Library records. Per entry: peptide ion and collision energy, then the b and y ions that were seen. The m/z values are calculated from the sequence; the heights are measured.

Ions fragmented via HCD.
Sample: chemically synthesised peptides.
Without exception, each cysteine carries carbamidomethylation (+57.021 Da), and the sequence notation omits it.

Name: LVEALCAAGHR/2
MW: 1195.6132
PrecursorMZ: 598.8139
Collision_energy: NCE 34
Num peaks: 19
175.119 27 y1
213.160 42 b2
312.178 4 y2
336.156 5 y6^2+
342.202 15 b3
369.199 11 y3
392.698 5 y7^2+
413.239 10 b4
428.216 5 y8^2+
440.236 15 y4
492.738 13 y9^2+
511.274 24 y5
526.324 1 b5
542.272 8 y10^2+
671.304 67 y6
784.388 43 y7
855.425 50 y8
984.468 100 y9
1083.536 7 y10

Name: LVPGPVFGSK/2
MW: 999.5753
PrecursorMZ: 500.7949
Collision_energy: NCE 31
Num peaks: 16
147.113 13 y1
213.160 17 b2
234.145 3 y2
291.166 5 y3
310.213 1 b3
317.682 12 y6^2+
346.192 1 y7^2+
394.719 100 y8^2+
438.235 10 y4
444.253 1 y9^2+
537.303 4 y5
634.356 23 y6
691.377 30 y7
710.424 1 b7
788.430 56 y8
887.499 1 y9

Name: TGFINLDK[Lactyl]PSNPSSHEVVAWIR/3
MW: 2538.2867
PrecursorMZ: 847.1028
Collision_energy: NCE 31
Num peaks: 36
159.076 15 b2
175.119 31 y1
273.163 1 y4^2+
288.203 9 y2
306.145 78 b3
372.232 3 y6^2+
419.229 7 b4
474.282 12 y3
481.253 1 b8^2+
505.283 2 y8^2+
533.272 5 b5
545.319 14 y4
630.317 29 b11^2+
640.841 8 y11^2+
644.388 17 y5
646.356 3 b6
741.378 5 y13^2+
743.456 11 y6
789.905 100 y14^2+
872.499 6 y7
889.963 27 y15^2+
947.476 22 y16^2+
948.460 13 b17^2+
961.499 5 b8
1004.018 7 y17^2+
1009.558 12 y8
1061.040 23 y18^2+
1096.590 9 y9
1117.582 12 y19^2+
1183.095 2 b21^2+
1183.622 1 y10
1219.627 1 y21^2+
1280.675 31 y11
1394.718 4 y12
1481.750 4 y13
1578.802 27 y14

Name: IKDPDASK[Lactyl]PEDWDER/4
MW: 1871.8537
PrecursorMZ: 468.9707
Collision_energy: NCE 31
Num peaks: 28
175.119 60 y1
179.110 8 b3^2+
242.186 17 b2
285.150 24 b5^2+
303.138 6 y4^2+
304.162 100 y2
320.669 3 b6^2+
357.213 28 b3
364.185 3 b7^2+
419.188 51 y3
454.266 1 b4
512.769 1 b9^2+
569.293 23 b5
573.757 2 y8^2+
577.290 3 b10^2+
587.264 21 y14^3+
605.268 17 y4
617.273 13 y9^2+
634.804 2 b11^2+
640.330 2 b6
652.791 16 y10^2+
710.305 11 y11^2+
720.295 6 y5
758.831 57 y12^2+
816.345 5 y13^2+
946.390 1 y7
1233.538 2 y9
1419.602 2 y11

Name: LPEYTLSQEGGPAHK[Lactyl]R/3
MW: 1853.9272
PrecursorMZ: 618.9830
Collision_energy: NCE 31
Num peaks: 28
175.119 69 y1
211.144 28 b2
256.651 14 y3^2+
340.187 21 b3
340.696 42 y5^2+
369.206 23 y6^2+
375.235 44 y2
397.717 16 y7^2+
462.238 7 y8^2+
512.294 11 y3
569.784 46 y10^2+
583.331 10 y4
604.298 29 b5
626.326 61 y11^2+
676.849 16 y12^2+
717.382 16 b6
737.405 36 y6
758.381 100 y13^2+
794.427 44 y7
804.414 1 b7
822.902 76 y14^2+
871.429 19 y15^2+
923.469 24 y8
932.472 2 b8
1061.515 2 b9
1138.560 13 y10
1251.644 1 y11
1352.692 4 y12

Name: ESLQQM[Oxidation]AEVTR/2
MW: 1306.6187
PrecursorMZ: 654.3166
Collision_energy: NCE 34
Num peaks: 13
175.119 100 y1
217.082 18 b2
276.167 30 y2
330.166 23 b3
375.235 29 y3
504.278 35 y4
546.279 7 y9^2+
575.315 59 y5
589.795 8 y10^2+
722.350 52 y6
850.409 54 y7
978.467 32 y8
1091.551 8 y9

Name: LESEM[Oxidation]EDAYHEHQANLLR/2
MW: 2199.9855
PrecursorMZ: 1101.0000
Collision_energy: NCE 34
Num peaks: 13
175.119 37 y1
243.134 24 b2
330.166 15 b3
559.297 29 y9^2+
586.367 29 y5
676.347 21 y11^2+
714.426 40 y6
851.485 81 y7
980.527 49 y8
1117.586 100 y9
1280.649 47 y10
1351.687 36 y11
1595.756 16 y13

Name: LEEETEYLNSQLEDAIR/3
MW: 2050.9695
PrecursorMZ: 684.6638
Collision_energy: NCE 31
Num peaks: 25
175.119 100 y1
243.134 63 b2
288.203 21 y2
358.701 3 y6^2+
359.240 43 y3
372.177 11 b3
466.246 3 y8^2+
474.267 54 y4
501.219 32 b4
602.267 12 b5
603.310 82 y5
661.341 2 y11^2+
716.394 98 y6
731.309 24 b6
844.452 36 y7
894.373 29 b7
931.484 31 y8
1007.457 20 b8
1045.527 44 y9
1121.500 1 b9
1158.611 9 y10
1208.532 1 b10
1321.675 7 y11
1450.717 1 y12
1551.765 1 y13

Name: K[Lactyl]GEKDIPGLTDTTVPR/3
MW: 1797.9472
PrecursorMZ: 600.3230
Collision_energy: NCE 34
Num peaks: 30
175.119 21 y1
186.124 2 y3^2+
258.145 14 b2
272.172 40 y2
287.171 1 y5^2+
315.658 4 b5^2+
371.240 22 y3
372.200 1 b6^2+
387.187 5 b3
395.209 1 y7^2+
420.727 2 b7^2+
449.237 3 b8^2+
472.288 50 y4
515.282 14 b4
528.788 13 y10^2+
556.303 4 b10^2+
573.336 88 y5
630.309 52 b5
688.362 74 y6
743.393 100 b6
771.412 15 y14^2+
789.410 81 y7
840.446 1 b7
897.468 82 b8
902.494 9 y8
959.516 29 y9
1010.552 29 b9
1056.568 17 y10
1111.599 3 b10
1226.626 3 b11

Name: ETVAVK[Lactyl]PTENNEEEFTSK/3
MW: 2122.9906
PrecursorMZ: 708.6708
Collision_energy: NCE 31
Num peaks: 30
147.113 38 y1
231.098 45 b2
234.145 47 y2
330.166 48 b3
335.193 51 y3
350.697 6 b6^2+
370.677 2 y6^2+
399.224 20 b7^2+
401.203 61 b4
482.261 100 y4
500.271 31 b5
514.269 2 b9^2+
611.304 45 y5
664.286 1 y11^2+
700.388 26 b6
712.812 77 y12^2+
740.346 58 y6
812.870 55 y13^2+
869.389 42 y7
897.923 2 y15^2+
898.488 1 b8
947.457 3 y16^2+
983.432 34 y8
1027.531 1 b9
1097.475 53 y9
1226.517 19 y10
1327.565 16 y11
1424.618 47 y12
1624.734 1 y13
1642.744 1 b14

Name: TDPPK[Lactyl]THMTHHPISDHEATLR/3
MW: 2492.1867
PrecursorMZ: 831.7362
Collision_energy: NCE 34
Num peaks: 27
175.119 4 y1
217.082 7 b2
288.203 1 y2
314.135 2 b3
389.251 1 y3
411.187 1 b4
460.288 6 y4
464.728 5 y8^2+
521.270 3 y9^2+
569.796 33 y10^2+
589.330 4 y5
638.326 12 y11^2+
712.351 2 b6
726.389 32 y6
822.899 3 y14^2+
841.416 4 y7
891.429 7 y15^2+
928.448 21 y8
941.952 7 y16^2+
1041.532 8 y9
1042.010 3 y17^2+
1090.537 18 y18^2+
1138.585 100 y10
1139.063 10 y19^2+
1275.644 9 y11
1412.703 2 y12
1513.751 2 y13

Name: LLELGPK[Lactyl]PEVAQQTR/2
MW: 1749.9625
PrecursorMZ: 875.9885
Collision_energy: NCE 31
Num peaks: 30
175.119 10 y1
227.175 38 b2
276.167 2 y2
356.218 42 b3
404.225 3 y3
412.250 1 b7^2+
416.220 1 y7^2+
464.746 1 y8^2+
469.302 5 b4
526.324 2 b5
532.284 4 y4
564.804 2 y9^2+
603.321 8 y5
613.330 20 y10^2+
623.376 1 b6
641.841 6 y11^2+
698.383 5 y12^2+
702.389 5 y6
762.904 1 y13^2+
823.492 3 b7
831.432 3 y7
928.485 100 y8
1049.588 1 b9
1128.601 4 y9
1148.656 1 b10
1219.693 1 b11
1225.654 37 y10
1282.675 51 y11
1395.759 5 y12
1524.802 4 y13

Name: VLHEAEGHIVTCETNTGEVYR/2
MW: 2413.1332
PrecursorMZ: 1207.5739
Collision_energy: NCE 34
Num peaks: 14
175.119 35 y1
350.219 65 b3
479.261 58 b4
550.298 45 b5
679.341 52 b6
736.362 32 b7
873.421 74 b8
939.453 34 y8
986.505 72 b9
1228.526 42 y10
1329.574 72 y11
1428.642 100 y12
1541.726 51 y13
1678.785 32 y14